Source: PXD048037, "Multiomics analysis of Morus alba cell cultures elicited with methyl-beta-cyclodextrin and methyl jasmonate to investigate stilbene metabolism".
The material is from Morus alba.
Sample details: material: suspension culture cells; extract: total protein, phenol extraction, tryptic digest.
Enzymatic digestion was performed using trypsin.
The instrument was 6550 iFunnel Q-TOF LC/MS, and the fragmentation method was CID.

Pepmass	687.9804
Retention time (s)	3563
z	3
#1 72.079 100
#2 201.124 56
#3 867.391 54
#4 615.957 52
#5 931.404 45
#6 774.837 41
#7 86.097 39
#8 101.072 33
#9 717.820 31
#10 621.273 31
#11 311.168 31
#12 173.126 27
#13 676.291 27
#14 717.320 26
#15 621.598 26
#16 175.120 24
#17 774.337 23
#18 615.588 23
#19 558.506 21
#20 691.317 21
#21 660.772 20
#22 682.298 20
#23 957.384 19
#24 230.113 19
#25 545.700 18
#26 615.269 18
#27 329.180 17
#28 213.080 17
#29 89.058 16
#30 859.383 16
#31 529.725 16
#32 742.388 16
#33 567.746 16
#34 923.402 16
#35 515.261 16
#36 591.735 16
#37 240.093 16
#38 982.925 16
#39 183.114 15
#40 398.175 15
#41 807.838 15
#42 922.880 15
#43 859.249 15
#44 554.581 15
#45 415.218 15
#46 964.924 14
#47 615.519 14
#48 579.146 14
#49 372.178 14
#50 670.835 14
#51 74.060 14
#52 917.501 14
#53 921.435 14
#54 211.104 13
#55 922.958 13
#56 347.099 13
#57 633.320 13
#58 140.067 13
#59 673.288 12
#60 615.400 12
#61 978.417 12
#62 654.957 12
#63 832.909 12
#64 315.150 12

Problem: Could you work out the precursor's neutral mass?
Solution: 2060.919 Da, the result of (m/z minus 1.00728) times 3.

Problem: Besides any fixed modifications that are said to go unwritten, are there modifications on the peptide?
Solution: No, none to report.

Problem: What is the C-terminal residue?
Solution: R (arginine).

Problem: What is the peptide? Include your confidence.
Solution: VTQWNLDFTEHSEQGDR
ID confidence: 0.99
Other possibilities: n/a

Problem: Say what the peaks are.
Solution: 72.079 -> Imm-V, 201.124 -> b(2)+, 867.391 -> y(14)++, 931.404 -> y(15)++, 774.837 -> y(13)++ isotope, 86.097 -> Imm-L/I, 101.072 -> Imm-Q, 717.820 -> y(12)++ isotope, 621.273 -> y(15)+++, 311.168 -> b(3)-H2O+, 173.126 -> a(2)+, 717.320 -> y(12)++, 175.120 -> y(1)+, 774.337 -> y(13)++, 660.772 -> y(11)++, 682.298 -> prec-NH3+++, 957.384 -> y(8)+, 230.113 -> int(TQ), 329.180 -> b(3)+, 529.725 -> y(9)++, 742.388 -> b(6)+, 515.261 -> b(4)+, 183.114 -> b(2)-H2O+, 922.880 -> y(15)-NH3++, 74.060 -> Imm-T, 673.288 -> y(6)-H2O+, 654.957 -> y(16)+++